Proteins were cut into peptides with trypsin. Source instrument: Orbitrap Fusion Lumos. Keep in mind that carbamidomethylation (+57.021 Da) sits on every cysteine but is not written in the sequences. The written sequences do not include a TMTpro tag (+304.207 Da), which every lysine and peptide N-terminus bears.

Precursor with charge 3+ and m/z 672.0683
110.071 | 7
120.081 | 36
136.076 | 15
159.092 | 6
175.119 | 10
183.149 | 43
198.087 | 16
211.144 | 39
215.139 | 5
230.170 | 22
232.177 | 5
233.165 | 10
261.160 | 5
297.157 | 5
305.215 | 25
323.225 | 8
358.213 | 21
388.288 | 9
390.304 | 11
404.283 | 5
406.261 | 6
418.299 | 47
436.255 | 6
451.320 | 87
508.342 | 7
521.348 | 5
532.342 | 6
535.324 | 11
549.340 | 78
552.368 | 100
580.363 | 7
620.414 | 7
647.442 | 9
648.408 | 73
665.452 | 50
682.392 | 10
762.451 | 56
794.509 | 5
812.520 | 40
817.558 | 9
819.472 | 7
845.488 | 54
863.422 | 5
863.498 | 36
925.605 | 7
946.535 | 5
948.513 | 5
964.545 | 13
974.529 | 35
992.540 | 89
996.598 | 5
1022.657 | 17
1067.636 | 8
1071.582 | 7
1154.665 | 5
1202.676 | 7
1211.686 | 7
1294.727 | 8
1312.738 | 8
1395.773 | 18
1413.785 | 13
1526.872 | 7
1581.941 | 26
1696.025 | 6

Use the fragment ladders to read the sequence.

Since the precursor at m/z 672.0683 has charge 3+, its neutral mass is 2013.183 Da.

y ladder, starting at 19.018 for water plus a proton, read from the C-terminus:
y1 451.320: +432.302 = K(+304.21)
y2 552.368: +101.048 = T
y3 665.452: +113.084 = L/I
y4 812.520: +147.068 = F
y5 925.605: +113.085 = L/I
y6 1022.657: +97.052 = P
Beyond the last y ion, up to the whole peptide (MH+): 991.53 = a gap, left open

b-ion ladder, read starting at the N-terminus, from a single proton (1.007):
b1 418.299: +417.292 = L/I with the terminal +304.21
b2 549.340: +131.041 = M
b3 648.408: +99.068 = V
b4 762.451: +114.043 = N
b5 863.498: +101.047 = T
b6 992.540: +129.042 = E
b8 1202.676: +210.136 = a gap, perhaps L/I + P

The peptide that matches is LMVNTEPLFLTK, with a calculated mass of 2013.183 Da. Note that the steps do not separate L from I.

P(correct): 99%
Matched peaks: F immonium 120.081, int. PL-CO 183.149, int. PL 211.144, int. LT 215.139, int. LF-CO 233.165, int. LF 261.160, tag ion 305.215, int. PLF 358.213, a1 390.304, b1 418.299, y1 451.320, a2 521.348, b2 549.340, y2 552.368, a3 620.414, y3-H2O 647.442, b3 648.408, y3 665.452, b4 762.451, y4-H2O 794.509, y4 812.520, b5-H2O 845.488, b5 863.498, y5 925.605, a6 964.545, b6-H2O 974.529, b6 992.540, y6 1022.657, b7-H2O 1071.582, b8 1202.676